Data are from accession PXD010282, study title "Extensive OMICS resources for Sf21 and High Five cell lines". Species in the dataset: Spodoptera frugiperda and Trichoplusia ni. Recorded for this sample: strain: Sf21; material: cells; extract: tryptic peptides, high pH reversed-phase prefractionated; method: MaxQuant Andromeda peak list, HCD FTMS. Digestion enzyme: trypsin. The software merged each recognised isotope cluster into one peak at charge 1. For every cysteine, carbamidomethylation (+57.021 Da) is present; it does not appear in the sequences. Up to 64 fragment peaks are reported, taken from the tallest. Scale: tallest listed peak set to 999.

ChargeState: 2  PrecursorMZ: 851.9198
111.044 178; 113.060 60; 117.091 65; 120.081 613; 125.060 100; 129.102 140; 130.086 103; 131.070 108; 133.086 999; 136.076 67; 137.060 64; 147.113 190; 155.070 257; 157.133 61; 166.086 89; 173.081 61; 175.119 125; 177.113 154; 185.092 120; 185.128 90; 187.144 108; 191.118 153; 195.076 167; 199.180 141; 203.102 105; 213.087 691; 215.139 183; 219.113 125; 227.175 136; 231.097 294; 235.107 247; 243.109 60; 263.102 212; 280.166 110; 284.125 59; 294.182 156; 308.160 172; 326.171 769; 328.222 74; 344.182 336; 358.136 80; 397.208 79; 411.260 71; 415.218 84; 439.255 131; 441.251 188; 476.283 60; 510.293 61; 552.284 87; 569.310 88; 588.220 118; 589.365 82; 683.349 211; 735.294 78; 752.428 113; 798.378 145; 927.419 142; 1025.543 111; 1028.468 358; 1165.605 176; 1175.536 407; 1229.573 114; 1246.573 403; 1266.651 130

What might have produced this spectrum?
ETLLAFTEDNQFFK
Est. probability: 99%
Also possible: nothing close

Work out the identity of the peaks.
- 120.081: imm. F
- 129.102: y1-H2O
- 130.086: y1-NH3
- 147.113: y1
- 157.133: int LA-CO
- 185.128: int LA
- 187.144: int TL-CO
- 191.118: int AF-CO
- 199.180: int LL-CO
- 203.102: a2
- 213.087: b2-H2O
- 215.139: int TL
- 219.113: int AF
- 227.175: int LL
- 231.097: b2
- 243.109: int NQ
- 294.182: y2
- 326.171: b3-H2O
- 328.222: int TLL
- 344.182: b3
- 358.136: int DNQ
- 439.255: b4-H2O
- 441.251: y3
- 510.293: b5-H2O
- 552.284: y4-NH3
- 569.310: y4
- 683.349: y5
- 798.378: y6
- 927.419: y7
- 1028.468: y8
- 1175.536: y9
- 1246.573: y10

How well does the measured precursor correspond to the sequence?
The calculated m/z comes out at 851.9198, for an error of 0.0 ppm.